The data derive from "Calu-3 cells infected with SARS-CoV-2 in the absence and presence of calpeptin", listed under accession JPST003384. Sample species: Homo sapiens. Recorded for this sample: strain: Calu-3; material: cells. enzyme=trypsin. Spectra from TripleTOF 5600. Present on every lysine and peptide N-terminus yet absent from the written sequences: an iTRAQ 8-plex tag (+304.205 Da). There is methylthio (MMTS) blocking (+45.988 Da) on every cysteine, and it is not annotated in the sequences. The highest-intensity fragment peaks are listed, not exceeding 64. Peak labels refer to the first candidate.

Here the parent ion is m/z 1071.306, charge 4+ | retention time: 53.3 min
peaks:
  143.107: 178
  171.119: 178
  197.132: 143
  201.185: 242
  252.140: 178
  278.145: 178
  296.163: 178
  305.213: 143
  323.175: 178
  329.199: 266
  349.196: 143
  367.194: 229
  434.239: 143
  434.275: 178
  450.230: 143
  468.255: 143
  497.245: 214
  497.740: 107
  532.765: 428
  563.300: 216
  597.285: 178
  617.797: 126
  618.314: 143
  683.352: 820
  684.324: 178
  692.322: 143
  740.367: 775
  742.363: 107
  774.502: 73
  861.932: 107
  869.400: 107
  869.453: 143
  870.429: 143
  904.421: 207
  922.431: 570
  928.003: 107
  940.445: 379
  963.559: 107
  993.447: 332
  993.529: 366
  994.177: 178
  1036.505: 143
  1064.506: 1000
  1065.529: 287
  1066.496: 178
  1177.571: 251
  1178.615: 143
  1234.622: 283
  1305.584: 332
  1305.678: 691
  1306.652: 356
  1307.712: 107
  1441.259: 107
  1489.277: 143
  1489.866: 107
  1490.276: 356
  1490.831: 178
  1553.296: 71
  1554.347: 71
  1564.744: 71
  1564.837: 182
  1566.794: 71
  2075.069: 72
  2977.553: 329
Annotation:
mz,ion
1064.51,b(7)
683.35,y(7)
740.37,y(8)
922.43,b(5)
940.45,y(10)
2977.55,y(27)
1234.62,b(9)
329.20,y(3)
1177.57,b(8)
563.30,b(2)
904.42,b(5)-H2O
1564.84,y(16)
296.16,int PPT
597.29,int PPTATE
1489.28,y(27) 2+
305.21,whole tag
1036.51,y(11)-NH3
869.40,y(9)
1553.30,y(29) 2+
Top hit: EEETEAAIGAPPTATEGPETKPVLMALAEGPGAEGPR
Chance of being right: 90%
PTMs: only the fixed ones; Calculated mass: 4281.1936 Da; Backbone bonds with an ion: 12 of 36; Precursor neutral mass: 4281.195 Da; Order not fixed by the main ion series: E1-E2, E3-E5, P11-K21, P22-L27, P31-E34, G35-R37